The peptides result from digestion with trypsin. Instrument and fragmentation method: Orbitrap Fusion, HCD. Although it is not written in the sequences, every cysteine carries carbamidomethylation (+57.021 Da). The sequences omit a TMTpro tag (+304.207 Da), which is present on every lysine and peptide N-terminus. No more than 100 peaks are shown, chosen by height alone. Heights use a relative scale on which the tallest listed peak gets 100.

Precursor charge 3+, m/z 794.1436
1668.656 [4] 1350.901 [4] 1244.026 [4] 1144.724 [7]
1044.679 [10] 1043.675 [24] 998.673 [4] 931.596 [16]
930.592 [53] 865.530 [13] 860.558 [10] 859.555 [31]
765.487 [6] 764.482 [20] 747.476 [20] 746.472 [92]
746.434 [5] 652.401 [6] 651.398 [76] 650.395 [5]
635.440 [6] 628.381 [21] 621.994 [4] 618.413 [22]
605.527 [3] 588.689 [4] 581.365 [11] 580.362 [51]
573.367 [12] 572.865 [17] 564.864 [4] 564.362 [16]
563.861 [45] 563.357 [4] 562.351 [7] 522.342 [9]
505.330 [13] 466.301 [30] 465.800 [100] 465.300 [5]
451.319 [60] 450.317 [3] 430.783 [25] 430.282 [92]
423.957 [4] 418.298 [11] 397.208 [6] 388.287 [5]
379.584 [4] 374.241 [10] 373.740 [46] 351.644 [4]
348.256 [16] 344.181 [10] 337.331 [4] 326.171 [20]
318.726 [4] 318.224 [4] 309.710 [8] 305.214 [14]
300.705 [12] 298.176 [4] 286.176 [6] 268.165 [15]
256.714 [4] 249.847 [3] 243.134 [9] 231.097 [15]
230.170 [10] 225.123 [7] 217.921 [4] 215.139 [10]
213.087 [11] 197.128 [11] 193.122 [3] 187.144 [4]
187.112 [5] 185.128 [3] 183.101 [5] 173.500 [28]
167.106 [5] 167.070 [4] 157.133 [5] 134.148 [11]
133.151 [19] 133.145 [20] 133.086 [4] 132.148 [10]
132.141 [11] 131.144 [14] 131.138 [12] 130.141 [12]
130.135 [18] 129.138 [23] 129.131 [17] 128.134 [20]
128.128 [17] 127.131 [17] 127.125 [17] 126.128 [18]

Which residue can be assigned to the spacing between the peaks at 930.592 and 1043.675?
The spacing comes out at 113.083. That corresponds to leucine or isoleucine (L/I), residue mass 113.084.

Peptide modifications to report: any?
No.

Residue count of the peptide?
16 residues.

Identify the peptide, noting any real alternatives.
{"LSLQLALTELETLAEK": "high"}

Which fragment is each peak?
- 126.13: reporter ion
- 127.13: reporter ion
- 127.13: reporter ion
- 128.13: reporter ion
- 128.13: reporter ion
- 129.13: reporter ion
- 129.14: reporter ion
- 130.14: reporter ion
- 130.14: reporter ion
- 131.14: reporter ion
- 131.14: reporter ion
- 132.14: reporter ion
- 132.15: reporter ion
- 133.15: reporter ion
- 133.15: reporter ion
- 134.15: reporter ion
- 157.13: int(LA-CO)
- 185.13: int(LA)
- 187.14: int(LT-CO)
- 197.13: int(LT-H2O)
- 213.09: int(TE-H2O)
- 215.14: int(LT)
- 225.12: int(EL-H2O)
- 231.10: int(TE)
- 243.13: int(EL)
- 268.17: int(ALT-H2O)
- 286.18: int(ALT)
- 305.21: intact tag
- 326.17: int(LTE-H2O)
- 344.18: int(LTE)
- 373.74: y4-H2O 2+
- 374.24: y4-H2O 2+ iso1
- 418.30: b1
- 451.32: y1
- 505.33: b2
- 562.35: y2-H2O
- 563.36: y2-H2O iso1
- 580.36: y2
- 581.37: y2 iso1
- 618.41: b3
- 651.40: y3
- 652.40: y3 iso1
- 746.47: b4
- 747.48: b4 iso1
- 764.48: y4
- 765.49: y4 iso1
- 859.56: b5
- 860.56: b5 iso1
- 865.53: y5
- 930.59: b6
- 931.60: b6 iso1
- 1043.68: b7
- 1044.68: b7 iso1
- 1144.72: b8

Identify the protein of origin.
Rho guanine nucleotide exchange factor 10-like protein (Arhgef10l, M0RBM9), residues 482 to 497; it is shared, with other genes numbering 1.

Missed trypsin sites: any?
Missed sites: 0.

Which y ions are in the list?
y1, y2, y3, y4 and y5.